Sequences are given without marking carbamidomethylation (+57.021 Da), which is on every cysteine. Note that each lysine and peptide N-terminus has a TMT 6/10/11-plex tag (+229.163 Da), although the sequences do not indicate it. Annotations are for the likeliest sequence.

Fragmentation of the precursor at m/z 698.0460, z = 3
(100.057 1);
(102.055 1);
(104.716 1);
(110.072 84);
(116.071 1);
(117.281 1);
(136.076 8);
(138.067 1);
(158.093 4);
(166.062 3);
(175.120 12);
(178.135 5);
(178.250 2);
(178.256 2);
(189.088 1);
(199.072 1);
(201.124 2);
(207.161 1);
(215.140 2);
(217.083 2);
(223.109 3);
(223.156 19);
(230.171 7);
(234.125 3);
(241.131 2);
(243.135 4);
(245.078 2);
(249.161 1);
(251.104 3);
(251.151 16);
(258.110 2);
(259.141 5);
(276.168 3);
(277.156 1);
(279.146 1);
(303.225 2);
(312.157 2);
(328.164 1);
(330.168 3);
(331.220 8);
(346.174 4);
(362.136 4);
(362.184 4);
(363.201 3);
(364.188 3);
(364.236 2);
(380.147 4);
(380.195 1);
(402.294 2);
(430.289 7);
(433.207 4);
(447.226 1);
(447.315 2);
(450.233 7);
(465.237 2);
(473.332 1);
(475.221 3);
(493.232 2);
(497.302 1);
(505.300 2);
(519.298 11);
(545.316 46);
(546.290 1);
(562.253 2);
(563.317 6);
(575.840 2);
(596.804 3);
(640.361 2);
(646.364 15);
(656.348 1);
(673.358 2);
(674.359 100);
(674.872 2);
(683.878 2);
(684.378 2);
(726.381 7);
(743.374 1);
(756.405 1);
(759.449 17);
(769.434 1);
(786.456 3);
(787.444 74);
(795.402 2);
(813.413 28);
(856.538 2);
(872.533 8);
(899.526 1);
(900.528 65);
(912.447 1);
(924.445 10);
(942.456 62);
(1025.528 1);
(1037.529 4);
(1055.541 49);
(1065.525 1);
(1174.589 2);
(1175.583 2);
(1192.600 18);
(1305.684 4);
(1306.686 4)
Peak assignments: 102.055 E immonium, 110.072 H immonium, 136.076 Y immonium, 158.093 y_1-NH3, 175.120 y_1, 189.088 int. ST, 199.072 int. ES-H2O, 201.124 int. LS, 215.140 int. EI-CO, 217.083 int. ES, 223.109 int. SY-CO, 223.156 int. LH-CO, 230.171 cleaved tag, 243.135 int. EI, 245.078 int. DE, 249.161 int. YL-CO, 251.104 int. SY, 251.151 int. LH, 259.141 y_2-NH3, 276.168 y_2, 277.156 int. YL, 303.225 a_1, 312.157 int. IES-H2O, 330.168 int. IES, 331.220 b_1, 346.174 y_3-NH3, 362.136 int. ESY-H2O, 362.184 int. HIE-H2O, 363.201 y_3, 364.188 int. SYL, 364.236 int. ILH, 380.147 int. ESY, 380.195 int. HIE, 402.294 a_2, 430.289 b_2, 433.207 y_4-NH3, 450.233 y_4, 493.232 int. IESY, 519.298 b_7++, 545.316 b_3, 546.290 y_5-NH3, 563.317 y_5, 575.840 b_8++, 596.804 y_10++, 640.361 b_9++, 646.364 a_4, 656.348 b_4-H2O, 674.359 b_4, 674.872 b_10-H2O++, 683.878 b_10++, 684.378 b_10++ isotope, 726.381 y_6, 756.405 b_11-H2O++, 759.449 a_5, 769.434 b_5-H2O, 787.444 b_5, 795.402 y_7-H2O, 813.413 y_7, 872.533 a_6, 900.528 b_6, 924.445 y_8-H2O, 942.456 y_8, 1037.529 y_9-H2O, 1055.541 y_9, 1174.589 y_10-H2O, 1175.583 y_10-NH3, 1192.600 y_10, 1305.684 y_11, 1306.686 y_11 isotope
Likeliest peptide: TVDEILHIESYLSSTR, probability 0.99
Modifications: only the fixed ones | Explained intensity: 94% | Bonds covered: 15 of 15 | Protein's organism: Desulfitobacterium hafniense | Residues whose order the peaks leave open: none

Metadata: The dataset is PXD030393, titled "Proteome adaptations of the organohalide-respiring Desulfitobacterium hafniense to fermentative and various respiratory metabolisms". Sample organism: Desulfitobacterium hafniense DCB-2. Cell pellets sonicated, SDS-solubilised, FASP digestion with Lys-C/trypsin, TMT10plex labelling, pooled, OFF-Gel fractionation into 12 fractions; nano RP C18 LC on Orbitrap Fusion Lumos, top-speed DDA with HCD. Recorded for this sample: strain: DCB-2; material: cells; extract: OFF-Gel peptide fraction; fraction: 02. Digest: trypsin. The fragmentation method was HCD, and the measurements were made on Orbitrap Fusion Lumos.